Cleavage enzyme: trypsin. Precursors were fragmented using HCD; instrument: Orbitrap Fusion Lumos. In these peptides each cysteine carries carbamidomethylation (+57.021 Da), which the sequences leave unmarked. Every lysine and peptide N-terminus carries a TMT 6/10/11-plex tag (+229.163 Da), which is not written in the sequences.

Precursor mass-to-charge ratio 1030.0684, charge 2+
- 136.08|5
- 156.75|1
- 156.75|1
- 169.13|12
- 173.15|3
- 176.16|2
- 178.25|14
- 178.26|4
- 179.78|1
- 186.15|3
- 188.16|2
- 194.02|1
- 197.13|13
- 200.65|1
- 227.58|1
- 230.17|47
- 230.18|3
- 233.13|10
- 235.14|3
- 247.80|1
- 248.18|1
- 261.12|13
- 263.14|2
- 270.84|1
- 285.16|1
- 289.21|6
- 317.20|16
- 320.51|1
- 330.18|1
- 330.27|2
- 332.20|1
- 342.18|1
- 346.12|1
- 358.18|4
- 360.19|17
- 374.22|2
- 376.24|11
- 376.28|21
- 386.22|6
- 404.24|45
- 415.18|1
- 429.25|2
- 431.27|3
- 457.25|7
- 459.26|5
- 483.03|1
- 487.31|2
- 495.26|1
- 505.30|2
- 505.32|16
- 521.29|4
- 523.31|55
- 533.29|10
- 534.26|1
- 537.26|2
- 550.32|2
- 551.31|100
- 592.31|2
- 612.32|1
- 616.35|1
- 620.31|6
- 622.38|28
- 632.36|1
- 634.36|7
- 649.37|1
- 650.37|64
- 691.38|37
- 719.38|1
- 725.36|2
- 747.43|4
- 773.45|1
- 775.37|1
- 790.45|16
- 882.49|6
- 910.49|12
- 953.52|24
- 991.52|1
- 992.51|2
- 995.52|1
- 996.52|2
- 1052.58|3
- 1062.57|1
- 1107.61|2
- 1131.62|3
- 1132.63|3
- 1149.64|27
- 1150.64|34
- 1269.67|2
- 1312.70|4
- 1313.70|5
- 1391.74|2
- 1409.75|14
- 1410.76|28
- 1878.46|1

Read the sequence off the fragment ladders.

With m/z 1030.0684 and charge 2+, the precursor has a neutral mass of 2058.122 Da.

y series, C-terminal residue first, counted from water plus a proton (19.018):
y1 376.28: +357.26 = K(+229.16)
y2 505.32: +129.04 = E
y3 634.36: +129.04 = E
y4 691.38: +57.02 = G
y5 790.45: +99.07 = V
y6 953.52: +163.07 = Y
y7 1052.58: +99.06 = V
y8 1149.64: +97.06 = P
y9 1312.70: +163.06 = Y
y10 1409.75: +97.05 = P
From the end of the y ladder to the whole peptide (MH+): 649.38 = a gap, left open

The b-ion series, read from the N-terminus, with a start of 1.007 (one proton):
b1 317.20: +316.19 = S with the terminal +229.16
b2 404.24: +87.04 = S
b3 551.31: +147.07 = F
b4 650.37: +99.06 = V
b5 747.43: +97.06 = P
b6 910.49: +163.06 = Y
b? 1269.67: +359.18 = a gap, left open

matched_peptide = SSFVPYPVYVGEEK; calculated_mass = 2058.108 Da.

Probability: 0.99
Labelled peaks:
136.08	imm Y
169.13	internal VP-CO
197.13	internal VP
230.17	tag ion
233.13	internal PY-CO
235.14	internal VY-CO
261.12	internal PY
263.14	internal VY
289.21	a1
317.20	b1
358.18	internal PYP
360.19	internal VPY
376.24	a2
376.28	y1
386.22	b2-H2O
404.24	b2
415.18	internal VGEE
457.25	internal VPYP
459.26	internal PVYV
487.31	y2-H2O
505.32	y2
523.31	a3
533.29	b3-H2O
551.31	b3
616.35	y3-H2O
620.31	internal PYPVY
622.38	a4
632.36	b4-H2O
634.36	y3
650.37	b4
691.38	y4
719.38	internal PYPVYV
747.43	b5
790.45	y5
882.49	a6
910.49	b6
953.52	y6
1052.58	y7
1131.62	y8-H2O
1132.63	y8-H2O isotope
1149.64	y8
1150.64	y8 isotope
1269.67	b9
1312.70	y9
1313.70	y9 isotope
1391.74	y10-H2O
1409.75	y10